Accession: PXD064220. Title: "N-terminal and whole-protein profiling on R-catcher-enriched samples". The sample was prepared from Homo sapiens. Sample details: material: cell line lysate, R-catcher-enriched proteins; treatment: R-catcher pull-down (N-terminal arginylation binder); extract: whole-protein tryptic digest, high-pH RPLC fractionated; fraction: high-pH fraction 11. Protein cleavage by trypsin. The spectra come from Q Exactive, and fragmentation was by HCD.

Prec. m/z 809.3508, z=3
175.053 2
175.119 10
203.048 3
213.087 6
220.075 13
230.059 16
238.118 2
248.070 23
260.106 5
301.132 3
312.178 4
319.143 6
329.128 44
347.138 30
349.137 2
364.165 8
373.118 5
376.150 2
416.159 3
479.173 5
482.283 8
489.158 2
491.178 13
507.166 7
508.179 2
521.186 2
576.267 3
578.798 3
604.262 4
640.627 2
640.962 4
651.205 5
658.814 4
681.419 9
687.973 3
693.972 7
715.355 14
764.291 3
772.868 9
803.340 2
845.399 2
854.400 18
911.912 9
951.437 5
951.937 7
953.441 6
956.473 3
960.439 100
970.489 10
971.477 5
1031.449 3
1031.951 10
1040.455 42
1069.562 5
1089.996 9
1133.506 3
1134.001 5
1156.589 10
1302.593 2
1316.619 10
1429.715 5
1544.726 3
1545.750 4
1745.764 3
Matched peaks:
960.439 y16²⁺
329.128 b3-H2O
1040.455 y17²⁺
347.138 b3
248.070 b2
854.400 y14²⁺
230.059 b2-H2O
715.355 y12²⁺
491.178 int. PDYD
220.075 a2
175.119 y1
970.489 y8
1316.619 y11
1156.589 y10
1031.951 y17-NH3²⁺
681.419 y6
1089.996 y18²⁺
911.912 y15²⁺
772.868 y13²⁺
482.283 y4
693.972 y17³⁺
951.937 y16-H2O²⁺+i
507.166 b4
213.087 int. PD
319.143 a3
479.173 a4
951.437 y16-H2O²⁺
1134.001 y19²⁺+i
1429.715 y12
373.118 int. C[+57.0215]PD
1069.562 y9
260.106 int. VC[+57.0215]
658.814 y11²⁺
604.262 int. PDYDL
312.178 y2
1544.726 y13
764.291 int. PDYDLC[+57.0215]
578.798 y10²⁺
1133.506 y19²⁺
1031.449 y17-H2O²⁺
489.158 b4-H2O
376.150 int. PDY
803.340 prec-H2O³⁺
845.399 y14-H2O²⁺
Putative IDs:
1. C[+57.0215]SVC[+57.0215]PDYDLC[+57.0215]SVC[+57.0215]EGK[+14.0157]GLHR | 0.75
2. C[+57.0215]SVC[+57.0215]PDYDLC[+57.0215]SVC[+57.0215]E[+14.0157]GKGLHR | 0.10
Localization is not certain.
Protein's organism: Homo sapiens